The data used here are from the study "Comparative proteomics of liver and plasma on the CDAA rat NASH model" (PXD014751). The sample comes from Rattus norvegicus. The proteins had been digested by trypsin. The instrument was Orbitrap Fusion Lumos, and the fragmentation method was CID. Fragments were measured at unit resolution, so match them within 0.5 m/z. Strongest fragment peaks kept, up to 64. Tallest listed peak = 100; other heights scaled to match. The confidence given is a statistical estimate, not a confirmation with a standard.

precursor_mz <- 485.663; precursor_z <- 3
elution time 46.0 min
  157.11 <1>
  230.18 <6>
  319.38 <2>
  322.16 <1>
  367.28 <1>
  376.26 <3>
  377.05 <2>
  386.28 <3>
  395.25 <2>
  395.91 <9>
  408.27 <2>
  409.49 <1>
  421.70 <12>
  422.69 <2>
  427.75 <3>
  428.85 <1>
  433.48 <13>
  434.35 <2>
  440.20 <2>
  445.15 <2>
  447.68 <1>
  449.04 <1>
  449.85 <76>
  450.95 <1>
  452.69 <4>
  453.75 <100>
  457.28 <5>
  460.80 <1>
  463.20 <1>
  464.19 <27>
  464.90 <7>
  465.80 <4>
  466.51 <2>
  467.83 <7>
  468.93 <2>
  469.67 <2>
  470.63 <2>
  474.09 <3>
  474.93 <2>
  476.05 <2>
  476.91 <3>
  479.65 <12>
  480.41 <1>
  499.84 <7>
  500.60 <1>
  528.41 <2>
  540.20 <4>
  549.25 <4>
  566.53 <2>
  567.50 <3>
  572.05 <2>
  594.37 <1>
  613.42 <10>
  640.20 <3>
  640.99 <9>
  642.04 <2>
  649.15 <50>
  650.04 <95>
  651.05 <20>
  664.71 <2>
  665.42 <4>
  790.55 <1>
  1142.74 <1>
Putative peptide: VK[TMT6plex]AHGK[TMT6plex]K[TMT6plex] (moderate, 80%)
Precursor neutral mass: 1453.967 Da
Assignments:
  157.11 <1> [n/a]
  230.18 <6> [n/a]
  319.38 <2> [n/a]
  322.16 <1> [n/a]
  367.28 <1> [n/a]
  376.26 <3> [y1]
  377.05 <2> [n/a]
  386.28 <3> [n/a]
  395.25 <2> [n/a]
  395.91 <9> [y3++]
  408.27 <2> [n/a]
  409.49 <1> [n/a]
  421.70 <12> [n/a]
  422.69 <2> [n/a]
  427.75 <3> [n/a]
  428.85 <1> [n/a]
  433.48 <13> [n/a]
  434.35 <2> [n/a]
  440.20 <2> [b2-NH3]
  445.15 <2> [n/a]
  447.68 <1> [n/a]
  449.04 <1> [n/a]
  449.85 <76> [n/a]
  450.95 <1> [n/a]
  452.69 <4> [y6+++]
  453.75 <100> [n/a]
  457.28 <5> [b2]
  460.80 <1> [n/a]
  463.20 <1> [n/a]
  464.19 <27> [y4++]
  464.90 <7> [n/a]
  465.80 <4> [n/a]
  466.51 <2> [n/a]
  467.83 <7> [n/a]
  468.93 <2> [n/a]
  469.67 <2> [n/a]
  470.63 <2> [n/a]
  474.09 <3> [n/a]
  474.93 <2> [n/a]
  476.05 <2> [n/a]
  476.91 <3> [n/a]
  479.65 <12> [parent-H2O+++]
  480.41 <1> [n/a]
  499.84 <7> [y5++]
  500.60 <1> [n/a]
  528.41 <2> [b3]
  540.20 <4> [b6++]
  549.25 <4> [n/a]
  566.53 <2> [n/a]
  567.50 <3> [n/a]
  572.05 <2> [n/a]
  594.37 <1> [n/a]
  613.42 <10> [n/a]
  640.20 <3> [n/a]
  640.99 <9> [n/a]
  642.04 <2> [n/a]
  649.15 <50> [n/a]
  650.04 <95> [n/a]
  651.05 <20> [n/a]
  664.71 <2> [n/a]
  665.42 <4> [b4]
  790.55 <1> [n/a]
  1142.74 <1> [n/a]